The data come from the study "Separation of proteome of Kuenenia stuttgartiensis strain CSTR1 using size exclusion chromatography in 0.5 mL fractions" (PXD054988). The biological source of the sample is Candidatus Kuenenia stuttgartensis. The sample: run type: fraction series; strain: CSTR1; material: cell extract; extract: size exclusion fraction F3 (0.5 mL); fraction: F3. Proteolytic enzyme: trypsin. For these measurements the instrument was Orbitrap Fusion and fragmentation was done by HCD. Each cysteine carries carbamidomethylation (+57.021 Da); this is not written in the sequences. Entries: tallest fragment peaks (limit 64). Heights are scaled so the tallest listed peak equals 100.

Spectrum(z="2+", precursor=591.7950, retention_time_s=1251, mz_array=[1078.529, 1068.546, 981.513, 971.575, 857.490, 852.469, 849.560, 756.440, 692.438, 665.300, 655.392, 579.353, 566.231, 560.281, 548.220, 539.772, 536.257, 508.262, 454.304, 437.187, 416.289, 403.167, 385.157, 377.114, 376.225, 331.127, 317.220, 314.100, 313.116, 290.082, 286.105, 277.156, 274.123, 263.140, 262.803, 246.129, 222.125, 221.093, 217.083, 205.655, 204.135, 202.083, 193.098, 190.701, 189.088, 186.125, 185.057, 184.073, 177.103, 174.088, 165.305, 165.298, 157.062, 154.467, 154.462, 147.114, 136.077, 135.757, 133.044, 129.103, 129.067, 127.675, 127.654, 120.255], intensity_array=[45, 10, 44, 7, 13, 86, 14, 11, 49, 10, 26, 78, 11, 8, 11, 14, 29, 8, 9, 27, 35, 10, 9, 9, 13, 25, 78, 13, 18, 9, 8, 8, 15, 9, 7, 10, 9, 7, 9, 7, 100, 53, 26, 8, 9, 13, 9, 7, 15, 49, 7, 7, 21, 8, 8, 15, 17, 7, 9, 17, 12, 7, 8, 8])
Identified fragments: 129.10 is y1-H2O | 133.04 is Imm-C(cam) | 136.08 is Imm-Y | 147.11 is y1 | 174.09 is a2 | 184.07 is b2-H2O | 185.06 is b2-NH3 | 186.13 is y2-H2O | 189.09 is internal-SE-CO | 202.08 is b2 | 204.14 is y2 | 217.08 is internal-SE | 246.13 is internal-CI-CO | 263.14 is internal-YV | 274.12 is internal-CI | 277.16 is internal-IY | 290.08 is internal-EC | 313.12 is b3-H2O | 314.10 is b3-NH3 | 317.22 is y3 | 331.13 is b3 | 376.23 is internal-IYV | 377.11 is internal-SEC | 385.16 is internal-ECI-H2O | 403.17 is internal-ECI | 416.29 is y4 | 437.19 is internal-CIY | 536.26 is internal-CIYV | 566.23 is internal-ECIY | 579.35 is y5 | 692.44 is y6 | 852.47 is y7 | 981.51 is y8 | 1068.55 is y9
Candidate: NSECIYVIGK
Conf.: almost certain, 99%
Modified residues: only the fixed ones | Chemical formula: C51H83N13O17S | Share of listed intensity explained: 72% | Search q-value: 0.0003 | Neutral mass: 1181.575 Da